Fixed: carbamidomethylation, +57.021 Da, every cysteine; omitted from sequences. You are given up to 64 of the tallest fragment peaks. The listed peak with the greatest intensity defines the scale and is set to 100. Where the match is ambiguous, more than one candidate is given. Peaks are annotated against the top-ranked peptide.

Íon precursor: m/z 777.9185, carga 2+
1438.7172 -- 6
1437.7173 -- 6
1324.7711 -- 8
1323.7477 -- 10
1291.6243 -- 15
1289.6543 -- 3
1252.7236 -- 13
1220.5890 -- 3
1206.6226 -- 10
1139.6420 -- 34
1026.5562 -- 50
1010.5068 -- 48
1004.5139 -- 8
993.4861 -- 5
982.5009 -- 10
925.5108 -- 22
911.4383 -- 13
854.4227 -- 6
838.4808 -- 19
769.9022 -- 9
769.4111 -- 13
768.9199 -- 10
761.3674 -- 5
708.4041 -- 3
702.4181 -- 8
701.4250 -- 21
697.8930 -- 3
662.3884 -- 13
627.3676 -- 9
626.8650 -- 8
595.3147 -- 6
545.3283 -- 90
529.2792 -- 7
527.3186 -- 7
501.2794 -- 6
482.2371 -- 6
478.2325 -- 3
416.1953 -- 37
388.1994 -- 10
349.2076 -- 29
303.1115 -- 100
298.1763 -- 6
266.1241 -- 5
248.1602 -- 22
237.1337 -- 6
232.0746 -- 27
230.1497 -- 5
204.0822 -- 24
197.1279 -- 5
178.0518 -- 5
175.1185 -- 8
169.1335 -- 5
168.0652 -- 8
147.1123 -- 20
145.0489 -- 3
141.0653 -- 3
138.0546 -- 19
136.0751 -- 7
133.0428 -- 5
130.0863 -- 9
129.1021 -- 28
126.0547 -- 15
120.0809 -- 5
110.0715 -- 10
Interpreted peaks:
m/z 110.0715: imm. H
m/z 129.1021: y(1)-H2O
m/z 130.0863: y(1)-NH3
m/z 133.0428: a(1)
m/z 147.1123: y(1)
m/z 169.1335: int VP-CO
m/z 197.1279: int VP
m/z 204.0822: a(2)
m/z 230.1497: y(2)-H2O
m/z 232.0746: b(2)
m/z 248.1602: y(2)
m/z 298.1763: int PVT
m/z 303.1115: b(3)
m/z 349.2076: y(3)
m/z 388.1994: a(4)
m/z 416.1953: b(4)
m/z 527.3186: y(5)-H2O
m/z 529.2792: b(5)
m/z 545.3283: y(5)
m/z 626.8650: y(12)++
m/z 627.3676: y(6)-NH3
m/z 662.3884: y(13)++
m/z 768.9199: p-H2O++
m/z 769.4111: p-NH3++
m/z 838.4808: y(8)
m/z 854.4227: b(8)
m/z 911.4383: b(9)
m/z 925.5108: y(9)
m/z 1010.5068: b(10)
m/z 1026.5562: y(10)
m/z 1139.6420: y(11)
m/z 1206.6226: b(12)
m/z 1252.7236: y(12)
m/z 1289.6543: b(13)-H2O
Best hit: CAALLTSHGVPVTTK (0.99)
Molecular formula: C67H115N19O21S; Monoisotopic mass: 1553.8236 Da; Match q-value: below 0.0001; Source protein: D-3-phosphoglycerate dehydrogenase (100116297, A0A7M7G255); Location: 18-32; Order not shown by the fragments: C1-A2, P11-V12

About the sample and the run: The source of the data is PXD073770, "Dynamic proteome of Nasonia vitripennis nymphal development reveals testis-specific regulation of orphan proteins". Organism(s): Nasonia vitripennis. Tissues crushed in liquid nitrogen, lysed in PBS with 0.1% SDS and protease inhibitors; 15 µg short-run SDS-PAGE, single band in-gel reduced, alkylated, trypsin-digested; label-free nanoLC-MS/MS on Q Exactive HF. Peptides were generated by digestion with trypsin. Data acquired on Q Exactive HF.